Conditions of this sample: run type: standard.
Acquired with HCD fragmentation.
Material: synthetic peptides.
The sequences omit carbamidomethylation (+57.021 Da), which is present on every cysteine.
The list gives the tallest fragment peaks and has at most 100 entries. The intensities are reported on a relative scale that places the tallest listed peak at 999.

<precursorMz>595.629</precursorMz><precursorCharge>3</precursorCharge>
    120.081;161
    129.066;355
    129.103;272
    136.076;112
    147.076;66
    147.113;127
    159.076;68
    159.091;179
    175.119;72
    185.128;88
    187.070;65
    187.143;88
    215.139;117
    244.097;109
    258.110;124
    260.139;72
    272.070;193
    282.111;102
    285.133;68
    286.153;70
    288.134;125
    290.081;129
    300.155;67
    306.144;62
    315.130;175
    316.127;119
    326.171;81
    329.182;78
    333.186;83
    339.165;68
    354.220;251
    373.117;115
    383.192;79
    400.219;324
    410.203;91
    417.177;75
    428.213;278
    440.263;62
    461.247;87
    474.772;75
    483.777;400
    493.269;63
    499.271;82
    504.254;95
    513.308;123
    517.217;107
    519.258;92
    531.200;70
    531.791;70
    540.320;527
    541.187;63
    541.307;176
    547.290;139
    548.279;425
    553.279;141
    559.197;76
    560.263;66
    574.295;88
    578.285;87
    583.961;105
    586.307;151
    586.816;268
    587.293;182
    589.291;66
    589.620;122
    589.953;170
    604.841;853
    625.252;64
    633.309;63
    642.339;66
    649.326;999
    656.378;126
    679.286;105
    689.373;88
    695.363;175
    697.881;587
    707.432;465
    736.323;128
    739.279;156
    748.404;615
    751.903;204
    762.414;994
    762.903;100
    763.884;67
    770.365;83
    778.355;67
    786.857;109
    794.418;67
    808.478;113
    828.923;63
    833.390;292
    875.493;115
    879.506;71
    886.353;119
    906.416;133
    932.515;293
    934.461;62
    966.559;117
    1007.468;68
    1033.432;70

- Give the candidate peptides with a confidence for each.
  1. ECTWEISATPGHRIK (99%)

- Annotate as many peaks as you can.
  y1-H2O	129.103
y1	147.113
imm W	159.091
b2-H2O	272.070
b2	290.081
y6++	354.220
b3-H2O	373.117
internal TWE	417.177
y8++	440.263
y9-H2O++	474.772
y9++	483.777
y13+++	499.271
y10++	540.320
b4-H2O	559.197
precursor-NH3+++	589.953
y11++	604.841
y12-NH3++	689.373
y12++	697.881
y6	707.432
y13++	748.404
y7	808.478